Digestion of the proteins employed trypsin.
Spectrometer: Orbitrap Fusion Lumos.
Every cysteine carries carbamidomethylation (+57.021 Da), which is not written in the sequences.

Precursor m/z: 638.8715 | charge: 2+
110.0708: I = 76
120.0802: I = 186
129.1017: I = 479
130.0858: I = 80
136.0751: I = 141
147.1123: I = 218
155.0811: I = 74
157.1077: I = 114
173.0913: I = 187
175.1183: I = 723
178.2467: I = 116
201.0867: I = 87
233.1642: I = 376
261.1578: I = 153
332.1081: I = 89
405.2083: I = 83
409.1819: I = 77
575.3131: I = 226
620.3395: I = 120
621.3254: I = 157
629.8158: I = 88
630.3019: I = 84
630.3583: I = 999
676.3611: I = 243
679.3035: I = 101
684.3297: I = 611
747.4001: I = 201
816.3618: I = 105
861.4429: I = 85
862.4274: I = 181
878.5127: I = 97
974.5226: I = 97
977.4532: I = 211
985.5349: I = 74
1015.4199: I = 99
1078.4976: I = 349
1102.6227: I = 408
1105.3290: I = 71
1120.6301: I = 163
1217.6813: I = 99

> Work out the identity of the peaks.
175.1183	y(1)+ +R
878.5127	y(7)+
1120.6301	y(9)+ +EI
861.4429	b(7)+
974.5226	b(8)+ +I
1102.6227	b(9)+ +K
157.1077	y(1)-H2O+
630.3583	prec-NH3++
136.0751	immonium Y

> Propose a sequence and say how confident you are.
1. REIVEAYIKR | 95%
Probable second peptide in the scan: AETDDATGLTER, charge 2, m/z 639.79; its peaks: b(2)+ 201.0867, y(3)+ 405.2083, y(5)+ 575.3131, y(6)+ 676.3611, y(7)+ 747.4001, y(8)+ 862.4274, y(9)+ 977.4532, y(10)+ 1078.4976